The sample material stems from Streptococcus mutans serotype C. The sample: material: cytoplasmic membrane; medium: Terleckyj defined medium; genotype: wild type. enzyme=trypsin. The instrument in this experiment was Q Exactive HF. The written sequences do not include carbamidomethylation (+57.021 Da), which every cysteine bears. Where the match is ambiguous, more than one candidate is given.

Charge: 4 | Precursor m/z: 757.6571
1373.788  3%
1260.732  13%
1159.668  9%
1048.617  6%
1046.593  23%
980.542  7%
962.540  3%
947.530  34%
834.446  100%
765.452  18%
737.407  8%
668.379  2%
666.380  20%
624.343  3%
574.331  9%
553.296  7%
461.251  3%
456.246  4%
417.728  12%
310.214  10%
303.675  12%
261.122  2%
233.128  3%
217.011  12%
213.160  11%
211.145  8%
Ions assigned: {"y7": 834.446, "y8": 947.530, "y9": 1046.593, "b7": 666.380, "b8": 765.452, "y11": 1260.732, "y7^2": 417.728, "b2": 213.160, "internal-PLV": 310.214, "y5": 574.331, "internal-PL": 211.145, "b11": 980.542, "b6": 553.296, "b5": 456.246, "b11-H2O": 962.540, "internal-PY-CO": 233.128, "y4": 461.251, "internal-PY": 261.122}
Matches:
1) VLGADPLVASGIGEEDMLTLVLPYIQSAR (99%)
Chemical formula: C135H223N33O43S; Intensity explained: 83%; Cleavages seen: 12 of 28; Neutral mass: 3026.599 Da